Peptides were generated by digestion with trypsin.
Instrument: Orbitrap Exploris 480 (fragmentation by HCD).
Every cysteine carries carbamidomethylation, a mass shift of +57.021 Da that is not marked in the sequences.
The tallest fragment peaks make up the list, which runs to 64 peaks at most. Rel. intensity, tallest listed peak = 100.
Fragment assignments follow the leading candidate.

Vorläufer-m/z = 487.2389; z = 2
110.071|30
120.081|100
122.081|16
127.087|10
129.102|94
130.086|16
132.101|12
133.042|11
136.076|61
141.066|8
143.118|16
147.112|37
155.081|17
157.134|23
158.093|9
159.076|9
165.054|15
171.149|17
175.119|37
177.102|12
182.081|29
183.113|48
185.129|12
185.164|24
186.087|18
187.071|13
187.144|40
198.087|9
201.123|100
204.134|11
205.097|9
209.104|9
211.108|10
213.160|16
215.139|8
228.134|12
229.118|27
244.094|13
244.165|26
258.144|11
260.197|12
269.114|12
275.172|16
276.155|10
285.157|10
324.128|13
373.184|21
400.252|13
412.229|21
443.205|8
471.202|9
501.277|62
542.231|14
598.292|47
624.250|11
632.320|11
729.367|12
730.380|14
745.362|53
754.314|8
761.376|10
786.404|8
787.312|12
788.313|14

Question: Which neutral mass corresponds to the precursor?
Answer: Computed: 972.463 Da. Method: (m/z − 1.00728) × 2.

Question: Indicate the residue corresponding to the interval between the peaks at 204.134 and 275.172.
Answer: Between the peaks lies a gap of 71.038, matching alanine (A), for which the residue mass is 71.037.

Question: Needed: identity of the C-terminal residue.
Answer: K = lysine.

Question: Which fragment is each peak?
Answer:
| m/z | ion |
|---|---|
| 147.112 | y1 +K |
| 204.134 | y2 +G |
| 275.172 | y3 +A |
| 412.229 | y4 +H |
| 598.292 | y6 +GE |
| 745.362 | y7 +F |
| 373.184 | y7^2 |
| 229.118 | b2 +EV |
| 129.102 | y1-18 |
| 130.086 | y1-17 |
| 258.144 | y3-17 |
| 211.108 | b2-18 |
| 201.123 | a2 |
| 324.128 | internal GEH |
| 110.071 | imm. H |
| 120.081 | imm. F |

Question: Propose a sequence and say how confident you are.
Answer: EVFGEHAGK (99%)

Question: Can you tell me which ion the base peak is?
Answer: The annotation at m/z 120.081 is imm. F, which stands for the immonium ion of phenylalanine.

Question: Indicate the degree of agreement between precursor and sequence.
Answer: From the calculated m/z, 487.2405, an error of -3.3 ppm follows.